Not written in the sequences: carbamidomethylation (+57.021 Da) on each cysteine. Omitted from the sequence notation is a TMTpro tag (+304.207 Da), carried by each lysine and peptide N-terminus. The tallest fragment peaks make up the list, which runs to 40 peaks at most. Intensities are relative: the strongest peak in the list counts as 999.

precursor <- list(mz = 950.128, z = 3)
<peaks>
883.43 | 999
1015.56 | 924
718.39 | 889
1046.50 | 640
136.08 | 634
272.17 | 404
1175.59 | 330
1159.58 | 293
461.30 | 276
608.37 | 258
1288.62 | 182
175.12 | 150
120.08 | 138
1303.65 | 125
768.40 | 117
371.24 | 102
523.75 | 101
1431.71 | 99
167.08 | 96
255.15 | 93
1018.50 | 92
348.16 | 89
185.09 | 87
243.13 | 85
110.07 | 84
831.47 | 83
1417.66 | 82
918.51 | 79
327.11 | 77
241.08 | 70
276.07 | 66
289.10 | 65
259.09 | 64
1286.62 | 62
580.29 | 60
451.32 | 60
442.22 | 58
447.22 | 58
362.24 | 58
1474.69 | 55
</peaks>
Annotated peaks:
- y1, 175.12
- y2, 272.17
- y3, 371.24
- y6, 718.39
- y7, 831.47
- y8, 918.51
- y9, 1015.56
- y10, 1175.59
- y11, 1303.65
- y13, 1431.71
- b1, 362.24
- b2, 461.30
- b3, 608.37
- b4, 768.40
- b5, 883.43
- b6, 1046.50
- b7, 1159.58
- b8, 1288.62
- b9, 1417.66
- b10, 1474.69
- y2-NH3, 255.15
- y11-NH3, 1286.62
- a6, 1018.50
- internal PS-H2O, 167.08
- internal PS, 185.09
- internal EE-H2O, 241.08
- internal LE, 243.13
- internal EE, 259.09
- internal CD, 276.07
- internal QC, 289.10
- internal PSY, 348.16
- internal PSYV, 447.22
- imm(F), 120.08
- imm(Y), 136.08
Shortlist:
  GVFCDYLEEGAQCPSLPSYVPR (99%)
Chemical formula: C120[13C]7H191N29[15N]2O39S2
Theoretical neutral mass: 2847.3532 Da
Explained intensity: 95%
Cleavages seen: 19 of 21
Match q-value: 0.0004
Measured neutral mass: 2847.362 Da
Residues the ladder does not order: P17-Y19

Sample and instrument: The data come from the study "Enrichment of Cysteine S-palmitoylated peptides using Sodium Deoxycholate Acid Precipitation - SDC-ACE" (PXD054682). Species listed for the study: Acyrthosiphon pisum and Mus musculus. Sample conditions: material: tissue membrane protein fraction (pooled TMT mix of six tissues); tmt channels: kidney, heart, brain, liver, brown adipose tissue, white adipose tissue (2 replicates each), tissue mixture; extract: SDC-ACE enriched de-palmitoylated peptides; method: TMTpro labelling, high pH RP fractionation, Orbitrap Exploris 480, HCD; fraction: high pH fraction 04. Proteolysis: trypsin. Fragmentation mode: HCD.